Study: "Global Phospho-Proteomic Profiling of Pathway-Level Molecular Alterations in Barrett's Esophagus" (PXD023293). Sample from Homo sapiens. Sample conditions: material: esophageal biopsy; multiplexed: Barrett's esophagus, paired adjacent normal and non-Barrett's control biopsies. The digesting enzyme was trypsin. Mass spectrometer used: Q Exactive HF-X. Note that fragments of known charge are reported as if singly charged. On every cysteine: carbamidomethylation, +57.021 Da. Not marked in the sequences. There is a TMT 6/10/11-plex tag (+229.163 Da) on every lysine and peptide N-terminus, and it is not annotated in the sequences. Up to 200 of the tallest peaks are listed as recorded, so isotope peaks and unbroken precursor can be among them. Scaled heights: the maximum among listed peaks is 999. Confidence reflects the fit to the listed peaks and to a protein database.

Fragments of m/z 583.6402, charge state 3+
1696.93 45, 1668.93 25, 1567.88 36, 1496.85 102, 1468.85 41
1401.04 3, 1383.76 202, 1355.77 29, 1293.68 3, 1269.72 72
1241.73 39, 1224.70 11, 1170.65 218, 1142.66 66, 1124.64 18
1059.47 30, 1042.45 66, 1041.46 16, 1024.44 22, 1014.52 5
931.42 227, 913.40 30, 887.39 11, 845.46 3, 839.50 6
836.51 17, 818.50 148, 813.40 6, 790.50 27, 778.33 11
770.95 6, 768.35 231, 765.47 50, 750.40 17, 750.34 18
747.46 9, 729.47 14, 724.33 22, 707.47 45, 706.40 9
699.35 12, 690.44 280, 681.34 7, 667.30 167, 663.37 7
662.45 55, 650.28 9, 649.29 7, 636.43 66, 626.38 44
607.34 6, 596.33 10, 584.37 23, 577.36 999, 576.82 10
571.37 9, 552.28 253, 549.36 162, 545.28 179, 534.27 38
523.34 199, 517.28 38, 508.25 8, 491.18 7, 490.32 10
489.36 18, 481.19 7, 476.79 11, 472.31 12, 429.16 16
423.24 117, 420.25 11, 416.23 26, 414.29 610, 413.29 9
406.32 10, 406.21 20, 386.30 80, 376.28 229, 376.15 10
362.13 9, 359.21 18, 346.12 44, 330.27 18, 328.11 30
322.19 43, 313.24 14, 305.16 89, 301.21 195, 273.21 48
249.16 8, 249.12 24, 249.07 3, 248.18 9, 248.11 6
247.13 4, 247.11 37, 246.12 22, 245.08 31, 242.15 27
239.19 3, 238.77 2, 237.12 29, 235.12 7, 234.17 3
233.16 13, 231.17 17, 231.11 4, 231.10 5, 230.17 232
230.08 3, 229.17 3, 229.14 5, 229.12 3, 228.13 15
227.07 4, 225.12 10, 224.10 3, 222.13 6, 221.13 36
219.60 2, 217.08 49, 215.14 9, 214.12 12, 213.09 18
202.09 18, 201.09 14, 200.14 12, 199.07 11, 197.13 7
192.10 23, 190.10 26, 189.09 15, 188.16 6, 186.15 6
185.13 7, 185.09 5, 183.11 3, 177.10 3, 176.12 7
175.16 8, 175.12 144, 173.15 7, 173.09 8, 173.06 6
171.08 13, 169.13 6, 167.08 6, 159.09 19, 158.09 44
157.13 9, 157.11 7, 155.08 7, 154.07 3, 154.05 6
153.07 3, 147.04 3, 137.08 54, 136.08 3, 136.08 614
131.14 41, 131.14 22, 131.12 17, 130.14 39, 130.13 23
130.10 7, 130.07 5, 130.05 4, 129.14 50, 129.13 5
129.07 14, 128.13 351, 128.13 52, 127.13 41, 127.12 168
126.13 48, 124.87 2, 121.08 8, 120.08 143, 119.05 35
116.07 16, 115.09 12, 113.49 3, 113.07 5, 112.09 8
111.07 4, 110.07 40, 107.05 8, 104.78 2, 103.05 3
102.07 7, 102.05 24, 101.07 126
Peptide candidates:
- ALYLQYTDETFR | 99%
Mods: only the fixed ones
Mass error: +0.2 ppm
Share of listed intensity explained: 70%
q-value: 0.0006
Taxon: Homo sapiens
Neutral mass: 1747.899 Da
Fragment annotation: [(101.07, "Q immonium"), (102.05, "E immonium"), (102.07, "Q immonium iso1"), (112.09, "R-NH3 immonium"), (120.08, "F immonium"), (121.08, "F immonium iso1"), (126.13, "reporter ion"), (127.12, "reporter ion"), (127.13, "reporter ion"), (128.13, "reporter ion"), (128.13, "reporter ion"), (129.13, "reporter ion"), (129.14, "reporter ion"), (130.13, "reporter ion"), (130.14, "reporter ion"), (131.14, "reporter ion"), (131.14, "reporter ion"), (136.08, "Y immonium"), (137.08, "Y immonium iso1"), (157.11, "y1-H2O+"), (158.09, "y1-NH3+"), (175.12, "y1+"), (176.12, "y1+ iso1"), (189.09, "internal TD-CO"), (199.07, "internal TD-H2O"), (213.09, "internal ET-H2O"), (217.08, "internal TD"), (221.13, "internal TF-CO"), (222.13, "internal TF-CO iso1"), (227.07, "internal DE-H2O"), (230.17, "cleaved tag"), (231.10, "internal ET"), (231.11, "internal TF-H2O"), (231.17, "cleaved tag iso1"), (242.15, "internal LQ"), (245.08, "internal DE"), (249.12, "internal TF"), (273.21, "a1+"), (301.21, "b1+"), (305.16, "y2-NH3+"), (322.19, "y2+"), (328.11, "internal TDE-H2O"), (346.12, "internal TDE"), (386.30, "a2+"), (406.21, "y3-NH3+"), (414.29, "b2+"), (423.24, "y3+"), (534.27, "y4-H2O+"), (549.36, "a3+"), (552.28, "y4+"), (577.36, "b3+"), (649.29, "y5-H2O+"), (650.28, "y5-NH3+"), (662.45, "a4+"), (667.30, "y5+"), (690.44, "b4+"), (750.34, "y6-H2O+"), (768.35, "y6+"), (790.50, "a5+"), (818.50, "b5+"), (913.40, "y7-H2O+"), (931.42, "y7+"), (1041.46, "y8-H2O+"), (1042.45, "y8-NH3+"), (1059.47, "y8+")]